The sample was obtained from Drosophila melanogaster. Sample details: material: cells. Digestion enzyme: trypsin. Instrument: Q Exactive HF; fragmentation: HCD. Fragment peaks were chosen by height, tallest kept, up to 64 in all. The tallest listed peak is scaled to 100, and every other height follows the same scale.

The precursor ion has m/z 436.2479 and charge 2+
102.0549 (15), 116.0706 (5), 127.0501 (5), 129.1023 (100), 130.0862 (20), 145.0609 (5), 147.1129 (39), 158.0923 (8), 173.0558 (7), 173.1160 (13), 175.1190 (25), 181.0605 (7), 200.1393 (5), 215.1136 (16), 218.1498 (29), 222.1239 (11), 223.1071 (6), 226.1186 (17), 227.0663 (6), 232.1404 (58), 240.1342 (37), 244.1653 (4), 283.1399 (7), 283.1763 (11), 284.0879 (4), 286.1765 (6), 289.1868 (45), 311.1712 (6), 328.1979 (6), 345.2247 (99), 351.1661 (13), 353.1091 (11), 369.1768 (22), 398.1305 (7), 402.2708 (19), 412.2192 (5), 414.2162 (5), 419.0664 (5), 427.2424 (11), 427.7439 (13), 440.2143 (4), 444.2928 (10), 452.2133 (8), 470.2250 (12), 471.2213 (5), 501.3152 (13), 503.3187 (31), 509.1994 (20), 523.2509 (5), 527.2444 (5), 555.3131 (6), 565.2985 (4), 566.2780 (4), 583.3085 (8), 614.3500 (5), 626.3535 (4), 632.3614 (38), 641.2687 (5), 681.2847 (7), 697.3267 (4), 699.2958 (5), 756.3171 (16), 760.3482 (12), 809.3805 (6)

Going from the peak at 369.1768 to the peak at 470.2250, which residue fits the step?
A gap of 101.0482 fits threonine (T), residue mass 101.0477.

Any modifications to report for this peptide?
Yes: cyclisation to pyroglutamate on the N-terminus.

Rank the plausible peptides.
[Gln->pyro-Glu]-QKETIAAK 0.99

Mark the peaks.
147.1129 y1; 218.1498 y2; 289.1868 y3; 402.2708 y4; 503.3187 y5; 632.3614 y6; 240.1342 b2; 369.1768 b3; 470.2250 b4; 583.3085 b5; 129.1023 y1-H2O; 130.0862 y1-NH3; 200.1393 y2-H2O; 614.3500 y6-H2O; 222.1239 b2-H2O; 223.1071 b2-NH3; 351.1661 b3-H2O; 452.2133 b4-H2O; 565.2985 b5-H2O; 566.2780 b5-NH3; 555.3131 a5; 427.2424 p-H2O++; 286.1765 internal-TIA; 102.0549 imm(E)

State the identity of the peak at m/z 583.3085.
For m/z 583.3085, the assignment is b5: the first 5 residues (QKETI), charge 1+.

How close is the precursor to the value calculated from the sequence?
m/z (calc) = 436.2478; error = +0.2 ppm.